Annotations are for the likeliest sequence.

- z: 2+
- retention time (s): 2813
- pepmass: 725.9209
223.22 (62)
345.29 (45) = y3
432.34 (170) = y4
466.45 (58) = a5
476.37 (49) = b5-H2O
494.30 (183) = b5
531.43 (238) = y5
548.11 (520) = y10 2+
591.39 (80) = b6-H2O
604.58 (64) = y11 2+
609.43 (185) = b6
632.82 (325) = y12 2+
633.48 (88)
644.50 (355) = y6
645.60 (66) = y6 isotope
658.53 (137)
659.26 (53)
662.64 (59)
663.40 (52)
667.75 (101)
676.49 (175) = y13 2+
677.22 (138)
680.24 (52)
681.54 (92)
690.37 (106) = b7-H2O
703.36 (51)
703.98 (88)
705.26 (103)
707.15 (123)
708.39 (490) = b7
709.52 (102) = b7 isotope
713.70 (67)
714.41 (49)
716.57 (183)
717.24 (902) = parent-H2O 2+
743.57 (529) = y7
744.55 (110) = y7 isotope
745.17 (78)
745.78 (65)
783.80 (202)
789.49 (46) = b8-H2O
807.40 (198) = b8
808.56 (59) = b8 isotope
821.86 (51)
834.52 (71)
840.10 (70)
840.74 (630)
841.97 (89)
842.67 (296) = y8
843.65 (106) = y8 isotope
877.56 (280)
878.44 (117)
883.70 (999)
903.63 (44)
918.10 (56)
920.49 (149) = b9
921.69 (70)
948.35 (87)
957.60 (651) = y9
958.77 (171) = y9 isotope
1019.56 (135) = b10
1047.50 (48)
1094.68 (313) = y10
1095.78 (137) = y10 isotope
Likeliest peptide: VSGLHDVVIVSAVR
Probability correct: 0.99
Error: -2.1 ppm; Share of listed intensity explained: 61%; Backbone bonds with an ion: 11 of 13; Observed mass: 1449.827 Da

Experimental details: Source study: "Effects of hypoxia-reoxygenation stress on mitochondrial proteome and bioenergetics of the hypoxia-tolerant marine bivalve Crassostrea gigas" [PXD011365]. This one is from Magallana gigas. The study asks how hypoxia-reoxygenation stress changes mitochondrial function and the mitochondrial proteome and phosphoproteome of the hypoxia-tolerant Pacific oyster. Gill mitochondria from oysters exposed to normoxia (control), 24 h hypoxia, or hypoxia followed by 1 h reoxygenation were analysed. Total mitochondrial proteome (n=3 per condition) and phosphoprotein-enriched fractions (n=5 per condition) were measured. The sample: material: gill mitochondria. Cleaved with trypsin. Fragmentation used: CID. Fragment m/z values are accurate only to about 0.5.